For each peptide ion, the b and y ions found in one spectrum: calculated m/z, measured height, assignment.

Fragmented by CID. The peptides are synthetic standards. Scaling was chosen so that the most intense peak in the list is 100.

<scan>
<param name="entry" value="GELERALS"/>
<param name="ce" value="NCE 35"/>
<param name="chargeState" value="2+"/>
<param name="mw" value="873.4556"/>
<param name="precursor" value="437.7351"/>
<mz_array>187.071 219.134 290.171 300.155 344.703 385.214 409.224 429.198 446.272 575.315 585.299 656.336 688.399 769.420</mz_array>
<intensity_array>9.0 4.0 2.0 4.0 17.0 84.0 2.0 100.0 5.0 11.0 3.0 9.0 20.0 35.0</intensity_array>
<ion>"b2" "y2" "y3" "b3" "y6^2" "b7^2" "y7^2" "b4" "y4" "y5" "b5" "b6" "y6" "b7"</ion>
</scan>

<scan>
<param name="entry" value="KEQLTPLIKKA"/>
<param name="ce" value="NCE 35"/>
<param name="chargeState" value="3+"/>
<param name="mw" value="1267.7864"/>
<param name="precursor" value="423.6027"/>
<mz_array>218.150 230.168 258.145 286.710 300.671 335.237 346.245 349.198 386.203 405.740 442.302 459.329 462.282 499.287 506.332 526.329 570.853 572.413 590.377 600.335 669.466 697.388 770.513 810.472</mz_array>
<intensity_array>6.0 1.0 2.0 3.0 21.0 100.0 10.0 2.0 10.0 7.0 2.0 21.0 2.0 23.0 7.0 2.0 15.0 11.0 9.0 24.0 51.0 1.0 2.0 2.0</intensity_array>
<ion>"y2" "y4^2" "b2" "y5^2" "b5^2" "y6^2" "y3" "b6^2" "b3" "b7^2" "y8^2" "y4" "b8^2" "b4" "y9^2" "b9^2" "y10^2" "y5" "b10^2" "b5" "y6" "b6" "y7" "b7"</ion>
</scan>

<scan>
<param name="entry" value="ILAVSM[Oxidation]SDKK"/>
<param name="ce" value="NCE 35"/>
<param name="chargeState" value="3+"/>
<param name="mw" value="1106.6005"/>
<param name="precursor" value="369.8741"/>
<mz_array>227.175 275.208 356.171 405.705 441.223 497.766</mz_array>
<intensity_array>10.0 3.0 1.0 3.0 100.0 25.0</intensity_array>
<ion>"b2" "y2" "y6^2" "y7^2" "y8^2" "y9^2"</ion>
</scan>

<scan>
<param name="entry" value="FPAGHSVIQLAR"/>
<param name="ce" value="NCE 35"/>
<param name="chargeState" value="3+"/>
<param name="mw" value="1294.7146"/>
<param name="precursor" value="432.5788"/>
<mz_array>175.119 244.153 245.128 246.156 255.627 299.143 300.695 316.166 348.677 350.229 359.240 393.745 405.219 462.275 469.248 487.299 490.785 510.246 525.790 526.304 574.830 597.278 600.383 696.346 699.451 786.483 809.430</mz_array>
<intensity_array>2.0 2.0 9.0 7.0 2.0 4.0 14.0 1.0 16.0 2.0 20.0 2.0 21.0 4.0 11.0 33.0 6.0 5.0 1.0 45.0 100.0 2.0 29.0 12.0 3.0 2.0 3.0</intensity_array>
<ion>"y1" "y4^2" "b2" "y2" "b5^2" "b6^2" "y5^2" "b3" "b7^2" "y6^2" "y3" "y7^2" "b8^2" "y8^2" "b9^2" "y4" "y9^2" "b5" "b10^2" "y10^2" "y11^2" "b6" "y5" "b7" "y6" "y7" "b8"</ion>
</scan>

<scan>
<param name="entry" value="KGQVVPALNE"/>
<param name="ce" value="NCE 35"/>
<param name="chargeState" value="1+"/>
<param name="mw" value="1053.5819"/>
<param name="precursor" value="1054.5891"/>
<mz_array>314.182 375.187 413.251 446.225 512.319 543.277 609.372 642.346 680.409 741.414 793.493 869.473 907.536 926.494</mz_array>
<intensity_array>3.7 2.5 12.3 2.5 100.0 76.6 8.6 18.5 16.1 1.2 35.8 2.5 13.6 17.3</intensity_array>
<ion>"b3" "y3" "b4" "y4" "b5" "y5" "b6" "y6" "b7" "y7" "b8" "y8" "b9" "y9"</ion>
</scan>

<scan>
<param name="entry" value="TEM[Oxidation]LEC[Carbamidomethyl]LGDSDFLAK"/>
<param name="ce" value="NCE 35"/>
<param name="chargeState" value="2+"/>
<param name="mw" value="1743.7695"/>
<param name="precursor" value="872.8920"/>
<mz_array>331.234 378.133 478.302 491.217 593.329 620.260 627.787 680.361 757.847 780.290 795.388 822.368 852.410 893.374 950.396 965.494 1065.423 1125.525 1152.455 1254.567 1267.482 1367.651 1414.550 1514.687 1527.634 1598.671</mz_array>
<intensity_array>7.0 8.0 8.0 7.0 8.0 20.0 1.0 22.0 54.0 13.0 21.0 1.0 100.0 20.0 10.0 30.0 12.0 63.0 4.0 31.0 7.0 17.0 6.0 3.0 12.0 9.0</intensity_array>
<ion>"y3" "b3" "y4" "b4" "y5" "b5" "y11^2" "y6" "y13^2" "b6" "y7" "y14^2" "y8" "b7" "b8" "y9" "b9" "y10" "b10" "y11" "b11" "y12" "b12" "y13" "b13" "b14"</ion>
</scan>

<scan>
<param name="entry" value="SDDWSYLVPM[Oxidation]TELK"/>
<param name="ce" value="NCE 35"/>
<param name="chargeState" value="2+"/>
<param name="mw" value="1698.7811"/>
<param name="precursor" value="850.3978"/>
<mz_array>504.173 591.205 691.855 734.375 754.268 833.444 867.352 946.528 966.420 1109.591 1196.623 1440.599</mz_array>
<intensity_array>2.0 2.0 1.0 100.0 5.0 25.0 8.0 13.0 44.0 6.0 5.0 1.0</intensity_array>
<ion>"b4" "b5" "y11^2" "y6" "b6" "y7" "b7" "y8" "b8" "y9" "y10" "b12"</ion>
</scan>

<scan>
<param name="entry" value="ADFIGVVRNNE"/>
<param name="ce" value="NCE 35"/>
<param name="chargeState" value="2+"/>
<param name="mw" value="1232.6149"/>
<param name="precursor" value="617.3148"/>
<mz_array>262.103 334.140 376.146 447.224 450.749 486.767 504.245 524.283 532.247 543.788 581.796 603.314 631.316 702.382 730.384 787.406 858.483 900.490 972.526 1086.569</mz_array>
<intensity_array>5.0 26.0 9.0 24.0 5.0 30.0 23.0 20.0 47.0 39.0 3.0 45.0 66.0 25.0 19.0 100.0 27.0 11.0 12.0 3.0</intensity_array>
<ion>"y2" "b3" "y3" "b4" "y8^2" "b9^2" "b5" "y9^2" "y4" "b10^2" "y10^2" "b6" "y5" "b7" "y6" "y7" "b8" "y8" "b9" "b10"</ion>
</scan>

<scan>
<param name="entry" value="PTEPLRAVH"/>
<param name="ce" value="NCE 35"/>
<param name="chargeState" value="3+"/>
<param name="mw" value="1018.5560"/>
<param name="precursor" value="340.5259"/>
<mz_array>156.077 199.108 255.145 326.182 328.150 346.714 383.216 411.235 425.203 432.751 461.759 482.283 538.287 595.367 692.420</mz_array>
<intensity_array>31.6 7.9 1.3 3.9 14.5 68.4 7.9 21.1 2.6 14.5 100.0 3.9 1.3 1.3 18.4</intensity_array>
<ion>"y1" "b2" "y2" "y3" "b3" "y6^2" "b7^2" "y7^2" "b4" "b8^2" "y8^2" "y4" "b5" "y5" "y6"</ion>
</scan>

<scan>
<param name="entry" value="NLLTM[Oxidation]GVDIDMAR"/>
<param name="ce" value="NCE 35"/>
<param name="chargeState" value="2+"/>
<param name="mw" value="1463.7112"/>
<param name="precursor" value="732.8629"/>
<mz_array>228.134 246.156 341.218 377.197 410.205 442.266 492.223 512.234 562.757 589.301 605.308 619.299 646.323 675.841 720.334 745.391 819.403 860.418 876.424 973.502 1023.460 1088.529 1124.507 1219.570 1237.592 1290.607</mz_array>
<intensity_array>8.6 3.4 29.3 12.1 1.7 10.3 44.8 5.2 15.5 15.5 17.2 86.2 8.6 20.7 65.5 17.2 25.9 12.1 72.4 36.2 43.1 10.3 100.0 8.6 32.8 5.2</intensity_array>
<ion>"b2" "y2" "b3" "y3" "y7^2" "b4" "y4" "y9^2" "y10^2" "b5" "y5" "y11^2" "b6" "y12^2" "y6" "b7" "y7" "b8" "y8" "b9" "y9" "b10" "y10" "b11" "y11" "b12"</ion>
</scan>

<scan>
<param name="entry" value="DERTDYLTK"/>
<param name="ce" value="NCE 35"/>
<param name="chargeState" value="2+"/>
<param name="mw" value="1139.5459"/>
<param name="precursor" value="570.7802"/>
<mz_array>248.160 361.245 401.178 448.745 497.727 502.226 513.267 524.308 617.253 639.335 740.383 780.316 893.400 994.448</mz_array>
<intensity_array>6.0 2.0 1.0 9.0 2.0 5.0 100.0 17.0 18.0 1.0 2.0 4.0 12.0 7.0</intensity_array>
<ion>"y2" "y3" "b3" "y7^2" "b8^2" "b4" "y8^2" "y4" "b5" "y5" "y6" "b6" "b7" "b8"</ion>
</scan>

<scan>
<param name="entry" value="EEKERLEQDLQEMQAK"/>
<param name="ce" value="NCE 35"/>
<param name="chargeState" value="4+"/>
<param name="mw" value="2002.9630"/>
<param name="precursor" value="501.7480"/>
<mz_array>218.150 239.128 303.649 346.208 367.679 386.519 387.187 424.221 457.733 466.900 477.249 481.734 509.914 521.762 553.595 579.275 596.281 606.292 610.285 619.960 635.817 699.847 734.350 764.368</mz_array>
<intensity_array>4.0 2.0 6.0 6.0 36.0 11.0 1.0 41.0 7.0 92.0 32.0 4.0 9.0 1.0 5.0 89.0 5.0 92.0 4.0 5.0 100.0 25.0 45.0 11.0</intensity_array>
<ion>"y2" "y4^2" "y5^2" "y3" "y6^2" "b9^3" "b3" "y7^2" "b7^2" "b11^3" "y4" "y8^2" "b12^3" "b8^2" "b13^3" "b9^2" "b14^3" "y5" "y10^2" "b15^3" "b10^2" "b11^2" "y6" "b12^2"</ion>
</scan>